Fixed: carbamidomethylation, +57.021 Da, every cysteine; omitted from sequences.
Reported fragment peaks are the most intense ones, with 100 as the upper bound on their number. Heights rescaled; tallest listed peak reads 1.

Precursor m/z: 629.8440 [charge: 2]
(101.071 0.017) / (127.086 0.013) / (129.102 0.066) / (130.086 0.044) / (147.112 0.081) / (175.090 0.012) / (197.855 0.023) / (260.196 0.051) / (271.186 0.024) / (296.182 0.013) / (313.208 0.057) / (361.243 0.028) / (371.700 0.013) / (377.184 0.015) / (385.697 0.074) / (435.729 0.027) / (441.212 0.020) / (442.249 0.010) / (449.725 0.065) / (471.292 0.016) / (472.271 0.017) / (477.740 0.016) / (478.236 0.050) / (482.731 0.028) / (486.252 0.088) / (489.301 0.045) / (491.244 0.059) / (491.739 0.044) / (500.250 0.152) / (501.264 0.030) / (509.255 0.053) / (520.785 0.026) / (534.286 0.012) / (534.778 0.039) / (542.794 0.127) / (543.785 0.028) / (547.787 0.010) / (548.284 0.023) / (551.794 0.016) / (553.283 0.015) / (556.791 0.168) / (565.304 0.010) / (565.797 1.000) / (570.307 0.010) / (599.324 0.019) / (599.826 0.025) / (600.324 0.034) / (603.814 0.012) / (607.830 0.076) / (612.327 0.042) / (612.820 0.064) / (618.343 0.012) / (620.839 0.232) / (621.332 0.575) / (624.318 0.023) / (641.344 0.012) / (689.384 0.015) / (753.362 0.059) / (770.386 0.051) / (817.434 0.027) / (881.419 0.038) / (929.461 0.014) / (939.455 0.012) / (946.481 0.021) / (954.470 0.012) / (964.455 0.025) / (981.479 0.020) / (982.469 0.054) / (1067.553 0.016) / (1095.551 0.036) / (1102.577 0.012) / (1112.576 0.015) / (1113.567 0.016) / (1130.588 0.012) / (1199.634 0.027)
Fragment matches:
  101.071 imm Q
  129.102 y1-H2O+
  130.086 y1-NH3+
  147.112 y1+
  260.196 y2+
  296.182 b2-NH3+
  313.208 b2+
  361.243 y3+
  377.184 b6-NH3++
  385.697 b6++
  441.212 b7-NH3++
  442.249 b3+
  449.725 b7++
  471.292 y4-H2O+
  472.271 y4-NH3+
  489.301 y4+
  491.244 b8-H2O++
  491.739 b8-NH3++
  500.250 b8++
  542.794 y9-H2O++
  547.787 b9-H2O++
  551.794 y9++
  553.283 b4-NH3+
  556.791 b9++
  570.307 b4+
  618.343 y5+
  620.839 precursor-H2O++
  621.332 precursor-NH3++
  624.318 b5-NH3+
  641.344 b5+
  689.384 y6+
  753.362 b6-NH3+
  770.386 b6+
  817.434 y7+
  881.419 b7-NH3+
  929.461 y8-NH3+
  946.481 y8+
  981.479 b8-H2O+
  982.469 b8-NH3+
  1095.551 b9-NH3+
  1102.577 y9+
  1112.576 b9+
Best candidate: RREQAEQTLK
Confidence: 99%
PTMs: none; Share of listed intensity explained: 56%; Cleavages seen: 9 of 9; Source protein: Dachshund homolog 1 (DACH1, Q9UI36); Location: 702-711; Species: Homo sapiens; Neutral mass: 1257.673 Da; Stretches of unproven order: none

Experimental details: The sample originates from Homo sapiens. The sample: strain: HEK293; material: cells; extract: total proteome; method: SILAC labelling; fraction: 10. The proteins were cleaved with trypsin. Note that fragmentation was by HCD.